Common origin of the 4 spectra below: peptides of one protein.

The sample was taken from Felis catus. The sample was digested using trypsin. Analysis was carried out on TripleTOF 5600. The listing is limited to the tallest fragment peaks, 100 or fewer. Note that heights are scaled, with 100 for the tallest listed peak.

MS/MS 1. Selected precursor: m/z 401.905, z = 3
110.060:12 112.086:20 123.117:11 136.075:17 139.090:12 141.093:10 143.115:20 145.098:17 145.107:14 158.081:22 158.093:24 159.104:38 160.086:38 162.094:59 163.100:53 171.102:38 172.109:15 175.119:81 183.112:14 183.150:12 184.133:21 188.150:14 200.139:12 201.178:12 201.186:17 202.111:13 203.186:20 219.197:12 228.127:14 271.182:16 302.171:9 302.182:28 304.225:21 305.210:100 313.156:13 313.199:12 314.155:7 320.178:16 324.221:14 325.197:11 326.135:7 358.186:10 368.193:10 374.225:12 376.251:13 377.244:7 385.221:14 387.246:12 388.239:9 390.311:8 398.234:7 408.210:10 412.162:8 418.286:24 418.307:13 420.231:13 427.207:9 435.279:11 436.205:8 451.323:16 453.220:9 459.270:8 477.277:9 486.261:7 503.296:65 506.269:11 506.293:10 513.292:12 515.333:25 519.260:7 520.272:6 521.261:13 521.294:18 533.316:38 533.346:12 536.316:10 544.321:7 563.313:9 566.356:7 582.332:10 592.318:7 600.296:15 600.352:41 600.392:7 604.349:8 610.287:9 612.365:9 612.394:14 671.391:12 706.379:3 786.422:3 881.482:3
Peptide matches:
  (+304.21)-LDAPTNLR | 0.98
Annotated peaks:
imm. R-NH3: 112.09
y1-NH3+: 158.09
y1+: 175.12
y2-NH3+: 271.18
y3-NH3+: 385.22
y4-NH3+: 486.26
y4+: 503.30
b2+: 533.32
y5-H2O+: 582.33
y5+: 600.35
b3+: 604.35
y6+: 671.39
y7+: 786.42

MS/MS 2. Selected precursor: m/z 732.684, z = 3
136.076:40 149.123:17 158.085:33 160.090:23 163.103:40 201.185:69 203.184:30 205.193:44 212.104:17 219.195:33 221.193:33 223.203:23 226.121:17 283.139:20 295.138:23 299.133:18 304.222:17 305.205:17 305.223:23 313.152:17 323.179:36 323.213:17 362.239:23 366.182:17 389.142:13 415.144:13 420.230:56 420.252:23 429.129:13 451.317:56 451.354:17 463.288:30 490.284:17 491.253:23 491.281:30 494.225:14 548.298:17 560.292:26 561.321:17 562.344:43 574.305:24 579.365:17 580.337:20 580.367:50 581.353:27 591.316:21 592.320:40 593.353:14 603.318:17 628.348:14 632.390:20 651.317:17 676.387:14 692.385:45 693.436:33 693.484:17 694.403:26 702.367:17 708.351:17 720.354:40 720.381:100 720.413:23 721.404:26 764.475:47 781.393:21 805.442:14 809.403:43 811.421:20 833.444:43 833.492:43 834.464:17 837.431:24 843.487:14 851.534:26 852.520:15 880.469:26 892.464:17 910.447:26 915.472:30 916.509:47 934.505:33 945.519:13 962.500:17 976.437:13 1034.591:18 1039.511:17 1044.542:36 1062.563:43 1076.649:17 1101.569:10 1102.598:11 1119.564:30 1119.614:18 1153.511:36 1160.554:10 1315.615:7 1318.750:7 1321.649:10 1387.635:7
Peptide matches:
  (+304.21)-WC(+57.02)GTTENYDADQK(+304.21) | 0.99
Annotated peaks:
imm. Y: 136.08
y1+: 451.32
a1+: 463.29
y2-NH3+: 562.34
y2+: 579.37
b2+: 651.32
y3-H2O+: 676.39
y3+: 694.40
b3+: 708.35
a4+: 781.39
b4+: 809.40
y5+: 880.47
b5+: 910.45
b7+: 1153.51

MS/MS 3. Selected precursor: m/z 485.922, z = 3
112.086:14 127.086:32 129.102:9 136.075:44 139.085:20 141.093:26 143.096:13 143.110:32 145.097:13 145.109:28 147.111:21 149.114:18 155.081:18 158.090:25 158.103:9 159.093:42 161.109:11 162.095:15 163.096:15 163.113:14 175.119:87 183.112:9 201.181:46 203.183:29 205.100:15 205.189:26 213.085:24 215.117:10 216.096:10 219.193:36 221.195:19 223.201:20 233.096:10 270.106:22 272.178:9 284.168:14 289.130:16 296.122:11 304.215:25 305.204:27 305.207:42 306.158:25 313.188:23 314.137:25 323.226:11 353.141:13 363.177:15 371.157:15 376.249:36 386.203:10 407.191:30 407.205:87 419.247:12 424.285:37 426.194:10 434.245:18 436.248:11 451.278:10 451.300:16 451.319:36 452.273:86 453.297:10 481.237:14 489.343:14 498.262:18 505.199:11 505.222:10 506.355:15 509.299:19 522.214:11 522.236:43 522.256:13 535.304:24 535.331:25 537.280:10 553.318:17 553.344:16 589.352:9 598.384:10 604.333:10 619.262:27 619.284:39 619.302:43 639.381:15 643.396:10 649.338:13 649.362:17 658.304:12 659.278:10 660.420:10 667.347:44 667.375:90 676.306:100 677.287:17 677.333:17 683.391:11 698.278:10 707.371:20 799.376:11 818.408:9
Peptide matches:
  (+304.21)-FTNIGPDTMR | 0.99
Annotated peaks:
imm. R-NH3: 112.09
y1-NH3+: 158.09
y1+: 175.12
internal GPD: 270.11
y2-NH3+: 289.13
y2+: 306.16
internal GPDT: 371.16
internal TNIG: 386.20
y3+: 407.21
a1+: 424.29
b1+: 452.27
y4-NH3+: 505.20
y4+: 522.24
b2+: 553.32
y5+: 619.28
a3+: 639.38
b3-H2O+: 649.36
y6-H2O+: 658.30
y6-NH3+: 659.28
b3+: 667.38
y6+: 676.31

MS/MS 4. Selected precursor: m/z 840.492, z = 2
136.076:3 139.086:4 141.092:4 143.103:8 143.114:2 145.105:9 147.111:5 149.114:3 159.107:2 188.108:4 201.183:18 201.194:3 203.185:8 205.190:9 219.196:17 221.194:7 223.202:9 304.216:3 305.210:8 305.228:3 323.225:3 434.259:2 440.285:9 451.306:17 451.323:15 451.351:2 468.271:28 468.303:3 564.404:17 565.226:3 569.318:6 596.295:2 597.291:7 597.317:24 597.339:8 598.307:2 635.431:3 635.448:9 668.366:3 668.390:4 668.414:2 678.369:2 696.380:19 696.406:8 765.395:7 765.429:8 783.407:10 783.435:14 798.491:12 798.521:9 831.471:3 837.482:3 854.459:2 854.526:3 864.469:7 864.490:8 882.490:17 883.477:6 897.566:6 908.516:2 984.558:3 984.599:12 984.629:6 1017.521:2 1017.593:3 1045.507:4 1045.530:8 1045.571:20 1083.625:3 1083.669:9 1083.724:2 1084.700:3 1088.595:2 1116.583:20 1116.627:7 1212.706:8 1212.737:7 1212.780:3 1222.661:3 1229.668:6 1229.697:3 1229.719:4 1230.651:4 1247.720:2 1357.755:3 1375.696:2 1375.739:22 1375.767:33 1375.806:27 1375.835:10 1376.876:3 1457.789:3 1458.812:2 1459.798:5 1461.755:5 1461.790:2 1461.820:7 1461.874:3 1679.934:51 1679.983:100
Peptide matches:
  (+304.21)-YEVSVYALK(+304.21) | 0.99
Annotated peaks:
imm. Y: 136.08
whole tag: 305.21
a1+: 440.29
y1+: 451.32
b1+: 468.27
y2+: 564.40
a2+: 569.32
b2+: 597.32
y3+: 635.43
a3+: 668.39
b3-H2O+: 678.37
b3+: 696.38
b4-H2O+: 765.40
b4+: 783.41
y4+: 798.49
b5-H2O+: 864.47
b5+: 882.49
y5+: 897.57
y6+: 984.60
b6+: 1045.57
y7+: 1083.67
a7+: 1088.60
b7+: 1116.58
y8+: 1212.71
b8+: 1229.67
p+: 1679.98

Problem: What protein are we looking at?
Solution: Fibronectin (FN1, A0ABI7ZUC0).